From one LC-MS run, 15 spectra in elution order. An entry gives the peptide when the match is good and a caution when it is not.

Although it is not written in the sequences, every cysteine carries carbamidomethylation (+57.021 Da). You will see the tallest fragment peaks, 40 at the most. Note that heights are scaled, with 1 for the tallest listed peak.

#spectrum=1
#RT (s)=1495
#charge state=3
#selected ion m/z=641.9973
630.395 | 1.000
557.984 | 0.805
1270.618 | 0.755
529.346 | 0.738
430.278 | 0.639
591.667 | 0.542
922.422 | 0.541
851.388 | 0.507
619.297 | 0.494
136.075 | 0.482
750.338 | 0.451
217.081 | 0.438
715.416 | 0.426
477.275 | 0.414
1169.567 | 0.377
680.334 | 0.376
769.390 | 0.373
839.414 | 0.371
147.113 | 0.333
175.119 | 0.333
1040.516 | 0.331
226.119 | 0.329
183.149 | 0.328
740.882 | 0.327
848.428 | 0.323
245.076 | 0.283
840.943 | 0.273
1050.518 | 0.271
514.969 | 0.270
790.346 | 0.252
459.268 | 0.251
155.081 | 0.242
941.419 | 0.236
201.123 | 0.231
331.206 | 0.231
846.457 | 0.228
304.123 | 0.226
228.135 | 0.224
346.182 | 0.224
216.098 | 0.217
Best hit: GAVSAGPITEDEATSYVKK selected as M+1 (probable)
Interpreted peaks: [(1270.618, "y11"), (136.075, "imm. Y"), (1169.567, "y10"), (769.390, "y14²⁺"), (839.414, "y16-H2O²⁺"), (147.113, "y1"), (1040.516, "y9"), (226.119, "internal AGP"), (740.882, "y13²⁺"), (848.428, "y16²⁺"), (228.135, "b3"), (216.098, "internal SAG")]

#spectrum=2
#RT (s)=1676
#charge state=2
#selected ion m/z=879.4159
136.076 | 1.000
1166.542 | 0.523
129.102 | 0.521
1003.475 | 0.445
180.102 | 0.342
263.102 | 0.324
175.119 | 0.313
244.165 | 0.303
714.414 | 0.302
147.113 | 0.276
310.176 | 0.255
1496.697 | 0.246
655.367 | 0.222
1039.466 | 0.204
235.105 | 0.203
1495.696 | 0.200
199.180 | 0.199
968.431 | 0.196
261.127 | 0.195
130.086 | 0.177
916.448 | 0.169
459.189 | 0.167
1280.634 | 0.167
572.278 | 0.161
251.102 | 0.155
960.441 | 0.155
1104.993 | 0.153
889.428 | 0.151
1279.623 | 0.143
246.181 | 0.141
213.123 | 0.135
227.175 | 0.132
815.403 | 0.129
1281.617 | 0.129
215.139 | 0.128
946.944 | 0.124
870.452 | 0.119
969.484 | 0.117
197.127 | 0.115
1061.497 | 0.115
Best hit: LM(ox)DTLYSTCPHFVR selected as M+2 (confident)
Interpreted peaks: [(136.076, "imm. Y"), (1166.542, "y9"), (1003.475, "y8"), (175.119, "y1"), (1496.697, "y12 iso1"), (655.367, "y5"), (1495.696, "y12"), (261.127, "b2"), (916.448, "y7"), (459.189, "b4-H2O"), (1280.634, "y10 iso1"), (572.278, "b5-H2O"), (1279.623, "y10"), (815.403, "y6"), (197.127, "b2-CH4SO")]

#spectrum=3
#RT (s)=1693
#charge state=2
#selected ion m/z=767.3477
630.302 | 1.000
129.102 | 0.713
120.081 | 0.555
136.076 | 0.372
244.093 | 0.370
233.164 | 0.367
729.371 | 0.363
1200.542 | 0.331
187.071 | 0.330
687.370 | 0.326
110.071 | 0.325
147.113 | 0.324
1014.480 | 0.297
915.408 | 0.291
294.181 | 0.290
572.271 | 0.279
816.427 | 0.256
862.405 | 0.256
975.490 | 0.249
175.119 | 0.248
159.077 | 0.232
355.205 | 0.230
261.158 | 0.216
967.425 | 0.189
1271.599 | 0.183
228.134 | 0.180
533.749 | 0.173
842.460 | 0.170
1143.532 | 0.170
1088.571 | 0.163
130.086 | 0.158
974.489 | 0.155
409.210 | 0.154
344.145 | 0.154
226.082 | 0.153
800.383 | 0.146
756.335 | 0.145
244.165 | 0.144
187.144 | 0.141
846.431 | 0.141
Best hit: SSSAGEVDEVYDFK selected as M+1 (confident)
Interpreted peaks: [(129.102, "y1-H2O"), (120.081, "imm. F"), (136.076, "imm. Y"), (244.093, "b3-H2O"), (1200.542, "y10"), (147.113, "y1"), (1014.480, "y8"), (915.408, "y7"), (294.181, "y2"), (572.271, "y4"), (130.086, "y1-NH3"), (409.210, "y3"), (344.145, "internal EVD"), (800.383, "y6")]

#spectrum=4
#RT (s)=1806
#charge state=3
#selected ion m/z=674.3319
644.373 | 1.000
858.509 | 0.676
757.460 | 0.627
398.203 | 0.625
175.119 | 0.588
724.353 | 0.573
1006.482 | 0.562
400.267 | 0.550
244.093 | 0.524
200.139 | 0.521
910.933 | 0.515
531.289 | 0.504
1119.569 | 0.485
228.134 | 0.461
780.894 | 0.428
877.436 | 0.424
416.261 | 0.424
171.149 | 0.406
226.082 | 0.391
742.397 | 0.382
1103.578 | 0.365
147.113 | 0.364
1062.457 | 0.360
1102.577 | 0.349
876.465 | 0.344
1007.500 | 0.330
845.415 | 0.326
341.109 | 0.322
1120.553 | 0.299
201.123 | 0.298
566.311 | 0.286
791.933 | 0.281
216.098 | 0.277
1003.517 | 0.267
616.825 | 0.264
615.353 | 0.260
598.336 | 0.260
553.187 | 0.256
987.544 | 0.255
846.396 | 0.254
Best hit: VVMEIANSPDFDREQIR selected as M+2 (probable)
Interpreted peaks: [(175.119, "y1"), (724.353, "y12²⁺"), (910.933, "y15²⁺"), (780.894, "y13²⁺"), (416.261, "y3"), (171.149, "a2"), (845.415, "y14²⁺")]

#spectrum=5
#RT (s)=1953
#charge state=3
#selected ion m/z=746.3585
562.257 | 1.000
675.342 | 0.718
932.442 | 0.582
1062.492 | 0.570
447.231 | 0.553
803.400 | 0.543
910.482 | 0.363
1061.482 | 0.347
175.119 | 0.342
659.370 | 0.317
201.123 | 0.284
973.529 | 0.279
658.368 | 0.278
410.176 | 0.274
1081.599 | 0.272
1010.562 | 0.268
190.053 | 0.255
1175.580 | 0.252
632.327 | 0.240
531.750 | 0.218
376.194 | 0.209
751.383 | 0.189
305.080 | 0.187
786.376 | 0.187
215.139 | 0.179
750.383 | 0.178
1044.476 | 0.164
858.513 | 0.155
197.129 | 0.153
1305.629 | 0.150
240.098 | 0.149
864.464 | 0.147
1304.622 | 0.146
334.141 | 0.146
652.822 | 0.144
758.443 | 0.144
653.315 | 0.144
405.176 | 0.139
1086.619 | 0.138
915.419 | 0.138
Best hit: KKIEMDMADLEEQLDASNR selected as M+1 (confident)
Interpreted peaks: [(562.257, "y5"), (675.342, "y6"), (932.442, "y8"), (1062.492, "b9"), (447.231, "y4"), (803.400, "y7"), (1061.482, "y9"), (175.119, "y1"), (1175.580, "b10"), (531.750, "b9²⁺"), (376.194, "y3"), (786.376, "y7-NH3"), (1044.476, "b9-H2O"), (1305.629, "b11 iso1"), (1304.622, "b11"), (915.419, "y8-NH3")]

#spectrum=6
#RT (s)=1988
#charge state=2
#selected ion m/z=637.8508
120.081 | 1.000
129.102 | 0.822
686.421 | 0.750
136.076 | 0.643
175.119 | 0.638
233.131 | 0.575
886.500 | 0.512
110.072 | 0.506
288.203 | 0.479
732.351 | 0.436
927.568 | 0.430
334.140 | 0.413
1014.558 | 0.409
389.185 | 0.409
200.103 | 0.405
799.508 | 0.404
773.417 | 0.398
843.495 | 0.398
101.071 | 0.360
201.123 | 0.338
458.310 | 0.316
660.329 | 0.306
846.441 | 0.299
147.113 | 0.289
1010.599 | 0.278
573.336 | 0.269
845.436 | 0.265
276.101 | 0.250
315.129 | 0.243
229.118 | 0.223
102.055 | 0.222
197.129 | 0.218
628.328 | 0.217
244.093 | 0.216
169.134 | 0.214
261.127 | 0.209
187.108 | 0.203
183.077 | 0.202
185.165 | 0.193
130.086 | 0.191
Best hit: AQM(ox)QILDAIVR selected as M+1 (confident)
Interpreted peaks: [(686.421, "y6"), (175.119, "y1"), (927.568, "y8"), (389.185, "internal M(ox)QI"), (200.103, "b2"), (799.508, "y7"), (101.071, "imm. Q"), (458.310, "y4"), (1010.599, "y9-CH4SO"), (573.336, "y5"), (183.077, "b2-NH3")]

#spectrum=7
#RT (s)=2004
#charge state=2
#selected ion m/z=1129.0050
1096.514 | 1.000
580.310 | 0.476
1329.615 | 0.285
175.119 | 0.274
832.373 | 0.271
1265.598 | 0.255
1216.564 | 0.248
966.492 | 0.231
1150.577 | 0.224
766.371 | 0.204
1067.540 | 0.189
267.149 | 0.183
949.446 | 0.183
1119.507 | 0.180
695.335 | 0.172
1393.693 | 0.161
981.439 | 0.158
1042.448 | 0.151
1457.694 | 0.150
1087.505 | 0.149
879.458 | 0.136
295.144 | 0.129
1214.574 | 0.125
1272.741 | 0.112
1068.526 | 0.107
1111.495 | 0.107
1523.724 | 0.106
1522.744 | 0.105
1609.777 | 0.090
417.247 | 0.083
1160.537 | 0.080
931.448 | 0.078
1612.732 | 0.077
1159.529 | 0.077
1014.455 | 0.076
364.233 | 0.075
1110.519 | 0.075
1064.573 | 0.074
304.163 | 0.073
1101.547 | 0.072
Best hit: FFSSNSEKDM(ox)TSLADYLER selected as M+1 (confident)
Interpreted peaks: [(1096.514, "precursor-CH4SO²⁺"), (580.310, "y4"), (1329.615, "y11"), (175.119, "y1"), (1265.598, "y11-CH4SO"), (966.492, "y8"), (1150.577, "y10-CH4SO"), (766.371, "y6"), (1067.540, "y9"), (267.149, "a2"), (949.446, "y17-CH4SO²⁺"), (1119.507, "precursor-H2O²⁺"), (695.335, "y5"), (1393.693, "y12-CH4SO"), (981.439, "y17²⁺"), (1042.448, "b9"), (1457.694, "y12"), (879.458, "y7"), (295.144, "b2"), (1214.574, "y10"), (1522.744, "y13-CH4SO"), (1609.777, "y14-CH4SO"), (417.247, "y3"), (1014.455, "a9"), (304.163, "y2")]

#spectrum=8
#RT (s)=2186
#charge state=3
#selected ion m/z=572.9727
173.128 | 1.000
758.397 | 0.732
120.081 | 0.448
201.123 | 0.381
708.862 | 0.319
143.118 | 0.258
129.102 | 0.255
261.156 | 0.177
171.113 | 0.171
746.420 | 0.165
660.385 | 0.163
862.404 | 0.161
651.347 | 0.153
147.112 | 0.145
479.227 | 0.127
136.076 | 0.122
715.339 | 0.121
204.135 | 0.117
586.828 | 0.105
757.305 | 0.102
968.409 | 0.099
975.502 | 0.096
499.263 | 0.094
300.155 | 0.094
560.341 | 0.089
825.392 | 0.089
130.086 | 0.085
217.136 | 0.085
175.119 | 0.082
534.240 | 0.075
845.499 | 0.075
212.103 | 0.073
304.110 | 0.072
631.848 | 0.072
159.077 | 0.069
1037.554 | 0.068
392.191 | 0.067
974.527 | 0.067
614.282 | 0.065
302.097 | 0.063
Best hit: SIVDELRPDVISMGGK selected as M+1 (confident)
Interpreted peaks: [(173.128, "a2"), (758.397, "y14²⁺"), (201.123, "b2"), (708.862, "y13²⁺"), (129.102, "y1-H2O"), (261.156, "y3"), (651.347, "y12²⁺"), (147.112, "y1"), (479.227, "y5"), (204.135, "y2"), (586.828, "y11²⁺"), (130.086, "y1-NH3"), (392.191, "y4")]

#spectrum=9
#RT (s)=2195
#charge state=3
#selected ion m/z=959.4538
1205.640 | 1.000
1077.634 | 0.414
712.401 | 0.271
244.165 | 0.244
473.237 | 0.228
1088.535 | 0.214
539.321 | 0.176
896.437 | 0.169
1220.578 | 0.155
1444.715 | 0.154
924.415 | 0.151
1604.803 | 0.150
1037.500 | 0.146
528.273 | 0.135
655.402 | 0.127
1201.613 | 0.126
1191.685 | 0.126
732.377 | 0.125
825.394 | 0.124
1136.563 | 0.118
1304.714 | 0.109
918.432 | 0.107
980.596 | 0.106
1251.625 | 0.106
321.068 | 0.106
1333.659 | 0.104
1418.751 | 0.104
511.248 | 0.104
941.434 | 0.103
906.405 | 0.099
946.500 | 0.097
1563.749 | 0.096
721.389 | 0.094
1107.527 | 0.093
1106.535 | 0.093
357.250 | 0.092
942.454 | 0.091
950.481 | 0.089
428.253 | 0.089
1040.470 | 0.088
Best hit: AHGGSAQESVLVDGYALNCTIASQAMPK selected as M+1 (probable)
Interpreted peaks: [(244.165, "y2"), (1220.578, "y11"), (924.415, "b10"), (1037.500, "b11"), (732.377, "y7"), (1136.563, "b12"), (1333.659, "y12"), (906.405, "b10-H2O"), (946.500, "y9"), (1106.535, "y10")]

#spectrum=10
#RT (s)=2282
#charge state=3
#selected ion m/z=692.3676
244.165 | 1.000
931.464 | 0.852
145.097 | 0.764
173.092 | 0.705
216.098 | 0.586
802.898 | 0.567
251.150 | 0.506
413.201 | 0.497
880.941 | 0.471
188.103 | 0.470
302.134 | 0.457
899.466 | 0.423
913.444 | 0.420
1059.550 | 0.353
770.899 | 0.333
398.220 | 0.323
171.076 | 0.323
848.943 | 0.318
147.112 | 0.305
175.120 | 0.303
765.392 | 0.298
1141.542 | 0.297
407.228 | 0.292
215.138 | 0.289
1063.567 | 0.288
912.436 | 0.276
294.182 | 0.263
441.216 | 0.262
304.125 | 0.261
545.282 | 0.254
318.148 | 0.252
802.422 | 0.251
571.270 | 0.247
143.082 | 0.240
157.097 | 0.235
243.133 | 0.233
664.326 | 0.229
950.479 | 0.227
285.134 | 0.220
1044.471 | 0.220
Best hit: TAELLAFHQIEVESVYPK selected as M+1 (probable)
Interpreted peaks: [(244.165, "y2"), (145.097, "a2"), (173.092, "b2"), (302.134, "b3"), (147.112, "y1"), (407.228, "y3"), (1063.567, "y9"), (950.479, "y8")]

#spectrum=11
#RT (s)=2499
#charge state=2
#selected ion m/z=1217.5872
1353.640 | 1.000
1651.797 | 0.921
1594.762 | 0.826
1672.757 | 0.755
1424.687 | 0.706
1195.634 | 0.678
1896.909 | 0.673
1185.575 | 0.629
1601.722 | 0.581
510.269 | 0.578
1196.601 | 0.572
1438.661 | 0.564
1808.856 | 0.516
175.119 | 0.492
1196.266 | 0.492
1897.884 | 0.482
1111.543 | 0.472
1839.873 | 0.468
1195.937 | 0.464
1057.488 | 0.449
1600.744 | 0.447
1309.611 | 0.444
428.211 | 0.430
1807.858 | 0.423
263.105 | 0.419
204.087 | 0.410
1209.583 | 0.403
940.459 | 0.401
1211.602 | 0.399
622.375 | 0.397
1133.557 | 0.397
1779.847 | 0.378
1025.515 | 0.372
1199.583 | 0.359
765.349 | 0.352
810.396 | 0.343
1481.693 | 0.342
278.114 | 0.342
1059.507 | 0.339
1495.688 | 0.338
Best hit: LGYGFGGMGGLAGYHGVGGVTGTSVY (probable)
Termini: one end was not made by the enzyme
Interpreted peaks: [(1353.640, "y14"), (1651.797, "b18"), (1594.762, "b17"), (1424.687, "y15"), (1896.909, "y21"), (1438.661, "b15"), (1808.856, "b20 iso1"), (1839.873, "y20"), (1807.858, "b20"), (1133.557, "y12"), (765.349, "b8-H2O"), (278.114, "internal GYG"), (1495.688, "b16")]

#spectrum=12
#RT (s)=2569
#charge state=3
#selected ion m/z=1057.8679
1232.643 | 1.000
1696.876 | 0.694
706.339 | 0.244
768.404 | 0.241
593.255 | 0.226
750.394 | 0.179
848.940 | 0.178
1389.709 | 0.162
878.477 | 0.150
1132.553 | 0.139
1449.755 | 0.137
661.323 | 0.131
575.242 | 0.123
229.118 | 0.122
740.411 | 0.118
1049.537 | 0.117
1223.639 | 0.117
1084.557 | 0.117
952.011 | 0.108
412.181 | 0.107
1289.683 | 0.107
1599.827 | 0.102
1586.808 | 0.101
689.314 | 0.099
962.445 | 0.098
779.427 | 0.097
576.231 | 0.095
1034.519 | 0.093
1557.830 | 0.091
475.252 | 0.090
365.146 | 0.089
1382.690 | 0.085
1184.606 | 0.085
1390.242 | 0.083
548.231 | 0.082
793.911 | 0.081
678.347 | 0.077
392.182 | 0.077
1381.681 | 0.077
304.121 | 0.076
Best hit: LDYSNIPTVVFSHPPIGTVGLTQEEAEQK selected as M+2 (probable)
Interpreted peaks: [(1232.643, "y23²⁺"), (1696.876, "y16"), (706.339, "b6"), (593.255, "b5"), (848.940, "y16²⁺"), (1132.553, "y10"), (575.242, "b5-H2O"), (229.118, "b2"), (1223.639, "y23-H2O²⁺"), (1084.557, "b10-H2O"), (1599.827, "y15"), (689.314, "b6-NH3"), (962.445, "y8"), (576.231, "b5-NH3"), (1034.519, "y19²⁺"), (475.252, "y4"), (365.146, "internal YSN"), (678.347, "a6"), (392.182, "b3")]

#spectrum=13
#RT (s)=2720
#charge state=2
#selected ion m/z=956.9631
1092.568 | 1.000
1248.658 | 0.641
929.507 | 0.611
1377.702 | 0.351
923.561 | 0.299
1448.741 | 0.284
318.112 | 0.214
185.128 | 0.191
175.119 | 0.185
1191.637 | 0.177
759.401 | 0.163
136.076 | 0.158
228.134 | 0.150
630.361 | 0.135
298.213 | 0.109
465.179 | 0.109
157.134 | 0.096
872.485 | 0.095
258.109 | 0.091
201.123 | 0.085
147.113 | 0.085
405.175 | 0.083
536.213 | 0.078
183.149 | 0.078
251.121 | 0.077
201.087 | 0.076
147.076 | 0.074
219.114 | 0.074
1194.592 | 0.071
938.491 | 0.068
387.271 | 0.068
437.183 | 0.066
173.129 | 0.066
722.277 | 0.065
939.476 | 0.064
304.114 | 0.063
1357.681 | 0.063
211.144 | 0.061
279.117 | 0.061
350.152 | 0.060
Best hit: ADMFAEGVYGLENEIVR (likely)
Interpreted peaks: [(1092.568, "y9"), (1248.658, "y11"), (929.507, "y8"), (1377.702, "y12"), (1448.741, "y13"), (318.112, "b3"), (175.119, "y1"), (1191.637, "y10"), (759.401, "y6"), (136.076, "imm. Y"), (630.361, "y5"), (465.179, "b4"), (872.485, "y7"), (258.109, "internal AEG"), (405.175, "internal FAEG"), (536.213, "b5"), (251.121, "internal MF-CO"), (201.087, "internal AE"), (219.114, "internal FA"), (387.271, "y3"), (437.183, "a4"), (722.277, "b7"), (279.117, "internal MF"), (350.152, "internal MFA")]

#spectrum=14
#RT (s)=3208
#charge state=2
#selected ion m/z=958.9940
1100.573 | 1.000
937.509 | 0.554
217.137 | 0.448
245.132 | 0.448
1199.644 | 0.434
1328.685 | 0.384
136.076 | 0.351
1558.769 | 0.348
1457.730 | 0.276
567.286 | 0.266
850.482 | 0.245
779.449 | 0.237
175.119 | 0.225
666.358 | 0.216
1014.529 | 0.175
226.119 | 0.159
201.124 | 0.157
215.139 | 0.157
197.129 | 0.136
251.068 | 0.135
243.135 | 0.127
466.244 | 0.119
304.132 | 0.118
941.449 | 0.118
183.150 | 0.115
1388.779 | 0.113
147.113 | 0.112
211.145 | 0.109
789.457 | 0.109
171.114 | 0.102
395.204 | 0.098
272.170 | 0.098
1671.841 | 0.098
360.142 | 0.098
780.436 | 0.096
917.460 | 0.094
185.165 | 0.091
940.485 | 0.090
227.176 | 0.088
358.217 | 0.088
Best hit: MLLTEEVYSALVTAYGR selected as M+1 (confident)
Interpreted peaks: [(1100.573, "y10"), (937.509, "y9"), (217.137, "a2"), (245.132, "b2"), (1199.644, "y11"), (1328.685, "y12"), (136.076, "imm. Y"), (1558.769, "y14"), (1457.730, "y13"), (567.286, "y5"), (850.482, "y8"), (779.449, "y7"), (175.119, "y1"), (666.358, "y6"), (201.124, "internal VT"), (215.139, "internal LT"), (197.129, "internal LT-H2O"), (466.244, "y4"), (395.204, "y3"), (360.142, "internal TEE"), (227.176, "internal LL"), (358.217, "b3")]

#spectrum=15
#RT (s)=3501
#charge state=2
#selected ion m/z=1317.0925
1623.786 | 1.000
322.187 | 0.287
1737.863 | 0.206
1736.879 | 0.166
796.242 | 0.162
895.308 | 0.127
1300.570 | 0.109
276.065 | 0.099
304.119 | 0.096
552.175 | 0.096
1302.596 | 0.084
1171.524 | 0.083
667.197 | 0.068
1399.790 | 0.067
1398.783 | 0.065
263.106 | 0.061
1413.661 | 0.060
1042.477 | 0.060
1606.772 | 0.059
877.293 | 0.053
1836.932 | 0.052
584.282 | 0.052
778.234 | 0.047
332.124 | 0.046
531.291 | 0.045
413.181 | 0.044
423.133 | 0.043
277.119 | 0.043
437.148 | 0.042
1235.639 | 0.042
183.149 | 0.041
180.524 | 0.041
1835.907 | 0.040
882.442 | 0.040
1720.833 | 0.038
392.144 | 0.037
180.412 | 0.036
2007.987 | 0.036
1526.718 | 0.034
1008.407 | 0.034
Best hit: DCFEDEVIPLLEECGQIFDFR selected as M+2 (confident)
Interpreted peaks: [(1623.786, "y13"), (322.187, "y2"), (1736.879, "y14"), (796.242, "b6"), (895.308, "b7"), (1300.570, "y10"), (276.065, "b2"), (552.175, "b4"), (1171.524, "y9"), (667.197, "b5"), (1413.661, "y11"), (1042.477, "y8"), (1606.772, "y13-NH3"), (877.293, "b7-H2O"), (584.282, "y4"), (778.234, "b6-H2O"), (423.133, "b3"), (277.119, "internal FE"), (437.148, "internal CFE"), (1835.907, "y15"), (882.442, "y7"), (392.144, "internal FED"), (1526.718, "y12"), (1008.407, "b8")]

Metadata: This sample is of Pocillopora acuta origin. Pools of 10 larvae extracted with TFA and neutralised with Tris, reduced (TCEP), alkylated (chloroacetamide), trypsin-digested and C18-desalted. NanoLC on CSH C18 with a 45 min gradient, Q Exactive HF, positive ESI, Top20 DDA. The digest was prepared with trypsin. Recorded with HCD fragmentation (instrument: Q Exactive HF).